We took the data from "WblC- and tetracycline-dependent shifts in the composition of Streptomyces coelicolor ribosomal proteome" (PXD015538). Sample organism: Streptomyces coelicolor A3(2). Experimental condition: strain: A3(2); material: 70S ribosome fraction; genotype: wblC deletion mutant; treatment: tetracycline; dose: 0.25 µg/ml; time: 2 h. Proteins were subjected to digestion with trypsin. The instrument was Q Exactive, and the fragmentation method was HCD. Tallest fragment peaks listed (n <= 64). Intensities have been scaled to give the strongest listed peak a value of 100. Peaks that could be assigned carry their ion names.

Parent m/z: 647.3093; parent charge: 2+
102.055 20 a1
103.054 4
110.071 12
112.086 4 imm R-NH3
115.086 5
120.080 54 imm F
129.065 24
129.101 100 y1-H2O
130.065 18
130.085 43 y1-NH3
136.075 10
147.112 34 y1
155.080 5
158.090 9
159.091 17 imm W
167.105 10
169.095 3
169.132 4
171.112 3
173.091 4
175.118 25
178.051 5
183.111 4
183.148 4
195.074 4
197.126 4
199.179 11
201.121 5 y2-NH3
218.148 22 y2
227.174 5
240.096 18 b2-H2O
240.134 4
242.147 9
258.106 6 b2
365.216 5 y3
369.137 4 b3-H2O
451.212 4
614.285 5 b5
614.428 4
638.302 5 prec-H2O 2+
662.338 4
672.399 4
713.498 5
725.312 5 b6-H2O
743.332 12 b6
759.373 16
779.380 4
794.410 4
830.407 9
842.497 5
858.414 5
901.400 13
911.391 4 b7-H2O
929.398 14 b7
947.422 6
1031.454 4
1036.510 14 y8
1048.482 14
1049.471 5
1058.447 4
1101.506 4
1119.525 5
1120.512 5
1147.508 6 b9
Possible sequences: {"EQEAREWFAK": "99%"}
Modifications: none
Precursor mass error: -8.4 ppm
Source protein: Tetratricopeptide repeat protein (SCO1790, Q9S210)
Position in protein: 153-162
Protein's organism: Streptomyces coelicolor
Order not shown by the fragments: E1-Q2, E3-R5